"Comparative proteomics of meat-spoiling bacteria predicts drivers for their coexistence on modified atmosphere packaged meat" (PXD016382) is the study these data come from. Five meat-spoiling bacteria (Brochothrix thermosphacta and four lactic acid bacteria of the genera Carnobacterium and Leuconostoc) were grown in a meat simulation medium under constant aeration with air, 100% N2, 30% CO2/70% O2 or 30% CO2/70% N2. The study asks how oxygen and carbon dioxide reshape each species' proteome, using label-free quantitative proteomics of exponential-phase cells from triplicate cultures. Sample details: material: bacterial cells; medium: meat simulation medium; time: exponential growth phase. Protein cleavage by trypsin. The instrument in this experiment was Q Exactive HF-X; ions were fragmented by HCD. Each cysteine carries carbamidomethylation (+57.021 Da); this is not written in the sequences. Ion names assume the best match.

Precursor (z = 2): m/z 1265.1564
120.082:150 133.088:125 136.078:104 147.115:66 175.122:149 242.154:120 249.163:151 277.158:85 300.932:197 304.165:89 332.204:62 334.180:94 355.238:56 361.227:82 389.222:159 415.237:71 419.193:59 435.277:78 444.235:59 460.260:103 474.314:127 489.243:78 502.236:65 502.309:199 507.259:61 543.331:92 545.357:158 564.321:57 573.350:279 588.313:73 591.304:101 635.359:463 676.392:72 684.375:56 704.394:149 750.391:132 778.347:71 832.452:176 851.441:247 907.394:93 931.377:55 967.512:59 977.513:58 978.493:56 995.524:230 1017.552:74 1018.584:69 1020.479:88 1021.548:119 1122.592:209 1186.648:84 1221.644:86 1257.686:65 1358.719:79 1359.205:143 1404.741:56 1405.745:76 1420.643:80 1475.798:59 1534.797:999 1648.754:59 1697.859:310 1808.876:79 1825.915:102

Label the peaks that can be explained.
120.082 [imm F], 136.078 [imm Y], 175.122 [y1+], 242.154 [b3+], 332.204 [int(FLA)], 361.227 [a4+], 389.222 [b4+], 435.277 [y3+], 444.235 [int(LAMQ)], 474.314 [a5+], 502.309 [b5+], 564.321 [y4+], 573.350 [b6+], 635.359 [y5+], 676.392 [a7+], 704.394 [b7+], 750.391 [y6+], 832.452 [b8+], 851.441 [y7+], 977.513 [b9-H2O+], 978.493 [b9-NH3+], 995.524 [b9+], 1021.548 [y9+], 1122.592 [y10+], 1221.644 [y11+], 1534.797 [y14+], 1697.859 [y15+], 1808.876 [y16-NH3+], 1825.915 [y16+]

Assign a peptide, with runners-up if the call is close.
AGLFLAMQYPSEVTGITN[+0.9840]AEFIR
Posterior probability: 0.99

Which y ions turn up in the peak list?
y1, y3, y4, y5, y6, y7, y9, y10, y11, y14, y15 and y16.